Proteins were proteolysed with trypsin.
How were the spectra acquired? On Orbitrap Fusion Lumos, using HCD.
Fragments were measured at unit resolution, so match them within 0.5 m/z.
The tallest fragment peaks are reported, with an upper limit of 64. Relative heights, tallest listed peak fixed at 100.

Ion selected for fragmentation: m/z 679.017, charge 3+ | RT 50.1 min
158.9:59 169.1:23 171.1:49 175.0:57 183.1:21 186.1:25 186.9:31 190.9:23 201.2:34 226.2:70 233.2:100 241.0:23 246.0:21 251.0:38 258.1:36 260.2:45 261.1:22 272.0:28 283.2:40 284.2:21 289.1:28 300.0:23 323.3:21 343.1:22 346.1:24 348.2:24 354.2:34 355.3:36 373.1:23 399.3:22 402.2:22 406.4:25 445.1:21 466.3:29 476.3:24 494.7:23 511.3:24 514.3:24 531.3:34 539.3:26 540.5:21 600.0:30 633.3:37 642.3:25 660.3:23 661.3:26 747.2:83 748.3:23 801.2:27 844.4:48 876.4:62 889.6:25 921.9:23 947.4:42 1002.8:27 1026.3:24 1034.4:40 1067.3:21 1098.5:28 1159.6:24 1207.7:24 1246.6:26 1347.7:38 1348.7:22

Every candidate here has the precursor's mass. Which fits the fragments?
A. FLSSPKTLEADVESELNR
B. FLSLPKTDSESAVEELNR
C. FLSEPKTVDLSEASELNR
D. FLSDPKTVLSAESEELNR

FLSDPKTVLSAESEELNR (D).

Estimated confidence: 0.99
Ions assigned: 175.0 is y1, 289.1 is y2, 402.2 is y3, 531.3 is y4, 660.3 is y5, 747.2 is y6, 876.4 is y7, 947.4 is y8, 1034.4 is y9, 1246.6 is y11, 1347.7 is y12, 844.4 is y15(2+), 348.2 is b3, 1159.6 is b11, 272.0 is y2-17, 514.3 is y4-17, 642.3 is y5-18, 921.9 is b17-18(2+), 233.2 is a2, 445.1 is b4-18 or b8(2+), 748.3 is y6 13C, 1348.7 is y12 13C